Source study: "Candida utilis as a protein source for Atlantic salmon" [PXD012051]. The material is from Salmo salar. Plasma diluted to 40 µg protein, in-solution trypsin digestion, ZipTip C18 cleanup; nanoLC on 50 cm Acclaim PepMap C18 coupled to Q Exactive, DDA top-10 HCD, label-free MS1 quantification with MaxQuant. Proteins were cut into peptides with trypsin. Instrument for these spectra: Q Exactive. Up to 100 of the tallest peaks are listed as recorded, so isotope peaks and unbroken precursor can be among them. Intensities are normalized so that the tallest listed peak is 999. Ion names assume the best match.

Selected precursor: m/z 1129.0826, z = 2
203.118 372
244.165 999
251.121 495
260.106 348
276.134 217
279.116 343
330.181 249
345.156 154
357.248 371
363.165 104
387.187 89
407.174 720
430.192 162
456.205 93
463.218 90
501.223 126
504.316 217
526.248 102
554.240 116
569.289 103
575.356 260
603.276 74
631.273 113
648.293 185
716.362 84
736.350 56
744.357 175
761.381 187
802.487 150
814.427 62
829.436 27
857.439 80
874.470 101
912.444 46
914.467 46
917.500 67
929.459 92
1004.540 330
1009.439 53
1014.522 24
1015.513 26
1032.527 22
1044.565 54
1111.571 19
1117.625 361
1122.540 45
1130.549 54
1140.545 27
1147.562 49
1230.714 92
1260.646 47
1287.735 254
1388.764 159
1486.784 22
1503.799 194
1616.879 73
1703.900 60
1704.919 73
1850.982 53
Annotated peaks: 244.165 y2, 357.248 y3, 504.316 y4, 575.356 y5, 802.487 y7, 917.500 y8, 1004.540 y9, 1117.625 y10, 1230.714 y11, 1287.735 y12, 1388.764 y13, 1503.799 y14, 1616.879 y15, 1703.900 y16, 1850.982 y17, 279.116 b2, 407.174 b3, 554.240 b4, 1140.545 b10, 1486.784 y14-17, 736.350 b6-18, 1009.439 b9-18, 1122.540 b10-18, 251.121 a2, 526.248 a4, 260.106 internal MQ, 276.134 internal QF, 345.156 internal QFS-18, 363.165 internal QFS, 387.187 internal LDTG, 430.192 internal ISDN, 463.218 internal FSLD
Matches:
#1 FMQFSLDTGIISDNIAFLPK [firm, 99%]
Calculated mass: 2256.1500 Da | Precursor mass error: +0.3 ppm | Intensity explained: 72% | Protein: Lipocalin (LIPO, B5XCL8) | Precursor neutral mass: 2256.151 Da